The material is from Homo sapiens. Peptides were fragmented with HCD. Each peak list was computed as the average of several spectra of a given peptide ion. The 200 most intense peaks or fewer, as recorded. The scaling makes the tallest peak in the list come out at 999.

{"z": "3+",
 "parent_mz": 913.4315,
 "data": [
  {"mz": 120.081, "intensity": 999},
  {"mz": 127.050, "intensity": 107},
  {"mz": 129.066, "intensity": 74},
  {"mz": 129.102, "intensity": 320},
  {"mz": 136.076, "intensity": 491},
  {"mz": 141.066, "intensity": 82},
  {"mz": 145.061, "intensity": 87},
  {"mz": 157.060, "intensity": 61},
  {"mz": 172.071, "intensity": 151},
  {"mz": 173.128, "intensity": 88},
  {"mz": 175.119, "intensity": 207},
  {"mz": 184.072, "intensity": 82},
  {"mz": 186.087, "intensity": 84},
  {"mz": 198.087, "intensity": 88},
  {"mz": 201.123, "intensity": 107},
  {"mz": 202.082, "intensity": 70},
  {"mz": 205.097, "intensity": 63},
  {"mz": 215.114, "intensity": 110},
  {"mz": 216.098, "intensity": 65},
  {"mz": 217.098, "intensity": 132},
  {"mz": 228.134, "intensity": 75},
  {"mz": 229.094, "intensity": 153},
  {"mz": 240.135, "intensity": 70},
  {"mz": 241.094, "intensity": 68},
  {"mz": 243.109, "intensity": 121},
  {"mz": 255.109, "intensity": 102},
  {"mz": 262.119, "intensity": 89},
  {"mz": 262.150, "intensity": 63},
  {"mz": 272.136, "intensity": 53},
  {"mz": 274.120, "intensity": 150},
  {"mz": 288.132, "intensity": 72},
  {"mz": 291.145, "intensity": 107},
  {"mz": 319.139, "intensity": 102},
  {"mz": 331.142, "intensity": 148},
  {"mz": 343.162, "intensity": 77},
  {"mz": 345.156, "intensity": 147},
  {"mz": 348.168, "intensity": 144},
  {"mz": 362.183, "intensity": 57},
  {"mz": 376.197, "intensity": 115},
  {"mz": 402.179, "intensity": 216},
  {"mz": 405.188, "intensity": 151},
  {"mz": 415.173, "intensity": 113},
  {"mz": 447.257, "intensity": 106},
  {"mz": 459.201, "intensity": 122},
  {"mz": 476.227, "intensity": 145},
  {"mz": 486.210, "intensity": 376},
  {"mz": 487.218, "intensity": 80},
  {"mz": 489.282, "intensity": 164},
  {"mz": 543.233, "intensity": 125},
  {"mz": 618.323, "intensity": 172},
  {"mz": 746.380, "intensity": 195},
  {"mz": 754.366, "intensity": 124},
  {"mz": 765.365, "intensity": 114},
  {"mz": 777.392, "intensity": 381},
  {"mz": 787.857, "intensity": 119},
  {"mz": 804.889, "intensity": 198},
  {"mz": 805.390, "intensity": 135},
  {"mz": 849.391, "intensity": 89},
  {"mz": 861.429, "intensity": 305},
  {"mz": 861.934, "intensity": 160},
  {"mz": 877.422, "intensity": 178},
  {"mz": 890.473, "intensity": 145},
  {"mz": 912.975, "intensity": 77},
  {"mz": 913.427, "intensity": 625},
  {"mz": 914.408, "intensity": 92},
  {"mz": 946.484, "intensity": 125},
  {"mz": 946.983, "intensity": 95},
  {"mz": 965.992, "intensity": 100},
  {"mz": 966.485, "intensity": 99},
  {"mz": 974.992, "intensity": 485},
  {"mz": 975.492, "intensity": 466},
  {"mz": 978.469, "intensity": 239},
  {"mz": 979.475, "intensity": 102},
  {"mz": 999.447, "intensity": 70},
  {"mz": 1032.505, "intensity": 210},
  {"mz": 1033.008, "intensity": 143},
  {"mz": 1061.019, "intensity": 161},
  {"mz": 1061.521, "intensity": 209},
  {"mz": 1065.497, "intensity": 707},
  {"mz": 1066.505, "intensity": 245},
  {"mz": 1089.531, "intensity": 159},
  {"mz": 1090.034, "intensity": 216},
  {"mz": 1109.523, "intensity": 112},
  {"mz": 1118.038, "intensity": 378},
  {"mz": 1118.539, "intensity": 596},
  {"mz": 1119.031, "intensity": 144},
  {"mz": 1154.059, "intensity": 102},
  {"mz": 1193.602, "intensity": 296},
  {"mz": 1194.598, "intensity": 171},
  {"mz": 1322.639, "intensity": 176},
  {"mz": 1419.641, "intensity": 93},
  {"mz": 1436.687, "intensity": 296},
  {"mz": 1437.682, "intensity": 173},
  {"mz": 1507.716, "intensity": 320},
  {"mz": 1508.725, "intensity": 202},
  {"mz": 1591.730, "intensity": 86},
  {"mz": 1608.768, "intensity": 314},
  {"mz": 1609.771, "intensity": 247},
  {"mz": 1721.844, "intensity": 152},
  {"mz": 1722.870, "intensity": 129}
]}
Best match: GGFGGGAGGGDGGILTANEKSTMQELNSR (prob. 99%)
Modifications: none
Elemental formula: C111H180N36O43S
Calculated monoisotopic mass: 2737.2726 Da
Bonds covered: 22 of 28
From protein: Keratin, type I cytoskeletal 9 (KRT9, P35527)
Taxon: Homo sapiens
Stretches of unproven order: G1-F3, G5-A7, G13-I14
Assigned peaks:
y1: 175.12
y2: 262.15
y3: 376.20
y4: 489.28
y5: 618.32
y6: 746.38
y7: 877.42
y8: 978.47
y9: 1065.50
y10: 1193.60
y11: 1322.64
y12: 1436.69
y13: 1507.72
y13++: 754.37
y14: 1608.77
y14++: 804.89
y15: 1721.84
y15++: 861.43
y17++: 946.48
y18++: 974.99
y19++: 1032.51
y21++: 1089.53
y22++: 1118.04
b3: 262.12
b4: 319.14
y12-NH3: 1419.64
y14-NH3: 1591.73
y18-H2O++: 965.99
y22-NH3++: 1109.52
b6-H2O: 415.17
b7-H2O: 486.21
b8-H2O: 543.23
a4: 291.15
precursor+++: 913.43
internal GA: 129.07
internal GGG: 172.07
internal NS-H2O: 184.07
internal AN: 186.09
internal NS: 202.08
internal GF: 205.10
internal LN: 228.13
internal GGGA: 243.11
internal DGGI: 343.16
imm. F: 120.08
b7-H2O isotope: 487.22
y14++ isotope: 805.39
y15++ isotope: 861.93
y17++ isotope: 946.98
y18-H2O++ isotope: 966.49
y18++ isotope: 975.49
y8 isotope: 979.48
y19++ isotope: 1033.01
y9 isotope: 1066.51
y21++ isotope: 1090.03
y22++ isotope: 1118.54
y22++ 2nd isotope: 1119.03
y10 isotope: 1194.60
y12 isotope: 1437.68
y13 isotope: 1508.73
y14 isotope: 1609.77
y15 isotope: 1722.87